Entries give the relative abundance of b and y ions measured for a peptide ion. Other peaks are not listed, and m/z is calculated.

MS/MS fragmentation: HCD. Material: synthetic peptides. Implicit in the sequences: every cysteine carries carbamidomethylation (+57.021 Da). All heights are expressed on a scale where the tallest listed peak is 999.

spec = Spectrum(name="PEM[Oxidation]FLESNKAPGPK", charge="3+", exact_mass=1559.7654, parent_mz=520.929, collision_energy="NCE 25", mzs=np.array([667.842, 732.364, 399.727, 227.103, 469.277, 398.240, 594.325, 659.311, 763.333, 634.291, 374.138, 798.447, 582.274, 464.248, 147.113, 244.166, 356.211, 927.489, 711.415, 299.190]), intensities=np.array([999, 890, 796, 487, 425, 359, 329, 273, 256, 249, 244, 227, 185, 168, 134, 131, 126, 106, 88, 58]), annotation=["y12^2+", "y13^2+", "y8^2+", "b2", "y5", "y4", "y11^2+", "b12^2+", "b6", "b5", "b3", "y8", "b10^2+", "y9^2+", "y1", "y2", "y7^2+", "y9", "y7", "y6^2+"])

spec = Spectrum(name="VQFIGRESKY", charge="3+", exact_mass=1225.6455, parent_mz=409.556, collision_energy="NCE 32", mzs=np.array([739.373, 852.457, 182.081, 228.134, 500.267, 426.732, 370.190, 310.176, 999.526, 397.208, 526.251, 682.352, 375.203, 564.296, 199.108]), intensities=np.array([999, 532, 420, 270, 228, 204, 133, 114, 81, 61, 32, 28, 23, 16, 9]), annotation=["y6", "y7", "y1", "b2", "y8^2+", "y7^2+", "y6^2+", "y2", "y8", "y3", "y4", "y5", "b3", "y9^2+", "y3^2+"])

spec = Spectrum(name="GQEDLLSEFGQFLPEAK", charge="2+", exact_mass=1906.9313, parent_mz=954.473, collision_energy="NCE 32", mzs=np.array([444.245, 1252.621, 218.150, 186.087, 557.329, 1036.546, 889.478, 1365.705, 445.243, 543.241, 704.398, 1165.589, 147.113, 430.157, 656.325, 347.193, 315.130, 1019.468, 1478.789, 832.456, 1593.816, 1464.701, 872.400, 743.357, 1351.616]), intensities=np.array([999, 245, 220, 187, 154, 142, 130, 119, 100, 96, 81, 67, 65, 65, 58, 55, 42, 33, 28, 24, 24, 19, 18, 17, 17]), annotation=["y4", "y11", "y2", "b2", "y5", "y9", "y8", "y12", "y8^2+", "b5", "y6", "y10", "y1", "b4", "b6", "y3", "b3", "b9", "y13", "y7", "y14", "b13", "b8", "b7", "b12"])

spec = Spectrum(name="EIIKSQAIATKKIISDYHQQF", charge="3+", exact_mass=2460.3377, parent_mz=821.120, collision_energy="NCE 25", mzs=np.array([712.945, 870.517, 1053.571, 989.523, 656.403, 1084.607, 1150.553, 769.487, 1110.113, 722.326, 1020.578, 243.134, 1037.469, 1278.648, 422.203, 952.049, 639.828]), intensities=np.array([999, 907, 810, 799, 715, 578, 575, 574, 571, 498, 497, 417, 353, 337, 329, 290, 289]), annotation=["b13^2+", "b16^2+", "y18^2+", "y17^2+", "b12^2+", "b19^2+", "y9", "b14^2+", "y19^2+", "y5", "b18^2+", "b2", "y8", "y10", "y3", "b17^2+", "y10^2+"])

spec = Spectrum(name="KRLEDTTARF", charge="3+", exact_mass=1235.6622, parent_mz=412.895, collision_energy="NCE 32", mzs=np.array([494.272, 393.224, 595.320, 554.791, 642.357, 710.347, 322.187, 527.330, 321.682, 247.640, 166.086, 743.405, 285.203, 372.206, 839.389, 264.169, 398.287, 952.473]), intensities=np.array([999, 785, 407, 168, 159, 152, 148, 135, 117, 41, 33, 32, 30, 27, 26, 24, 18, 10]), annotation=["y4", "y3", "y5", "y9^2+", "b5", "y6", "y2", "b4", "b5^2+", "y4^2+", "y1", "b6", "b2", "b6^2+", "y7", "b4^2+", "b3", "y8"])